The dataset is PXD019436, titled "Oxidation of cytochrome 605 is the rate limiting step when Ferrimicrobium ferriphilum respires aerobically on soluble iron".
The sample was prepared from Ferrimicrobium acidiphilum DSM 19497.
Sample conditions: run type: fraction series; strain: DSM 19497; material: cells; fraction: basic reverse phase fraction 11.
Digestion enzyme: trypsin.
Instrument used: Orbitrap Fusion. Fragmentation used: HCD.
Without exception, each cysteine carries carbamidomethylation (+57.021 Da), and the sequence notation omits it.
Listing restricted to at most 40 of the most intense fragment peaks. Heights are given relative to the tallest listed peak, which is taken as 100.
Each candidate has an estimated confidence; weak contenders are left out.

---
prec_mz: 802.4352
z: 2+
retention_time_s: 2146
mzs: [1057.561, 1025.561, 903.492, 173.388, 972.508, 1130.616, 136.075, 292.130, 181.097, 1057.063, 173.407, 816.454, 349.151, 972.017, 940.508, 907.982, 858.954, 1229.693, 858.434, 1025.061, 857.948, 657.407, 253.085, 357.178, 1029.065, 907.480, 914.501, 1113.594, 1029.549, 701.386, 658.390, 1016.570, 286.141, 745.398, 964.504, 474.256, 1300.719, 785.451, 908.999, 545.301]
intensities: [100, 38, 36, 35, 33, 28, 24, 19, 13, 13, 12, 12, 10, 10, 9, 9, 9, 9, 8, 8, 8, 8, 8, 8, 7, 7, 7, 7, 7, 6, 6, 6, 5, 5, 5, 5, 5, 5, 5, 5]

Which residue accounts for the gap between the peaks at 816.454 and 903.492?
Peak-to-peak difference 87.038; matches serine (S), residue mass 87.032.

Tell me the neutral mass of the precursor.
1602.856 Da, which is the difference m/z − 1.00728 multiplied by 2.

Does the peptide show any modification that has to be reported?
None.

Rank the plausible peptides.
TTTAVNLSASLAELGR, 0.99

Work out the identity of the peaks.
{"b3-H2O+": 286.141, "b4-H2O+": 357.178, "b5+": 474.256, "y5+": 545.301, "y6+": 658.390, "b7+": 701.386, "y8+": 816.454, "y9+": 903.492, "y10+": 1016.570, "b12-NH3+": 1113.594, "b12+": 1130.616, "y12+": 1229.693, "y13+": 1300.719}

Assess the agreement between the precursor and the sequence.
The expected m/z is 802.4361, making the error -1.2 ppm.

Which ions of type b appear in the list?
b5, b7 and b12.

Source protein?
Sporulation initiation inhibitor protein Soj (soj, A0A0D8FT42), residues 20 to 35.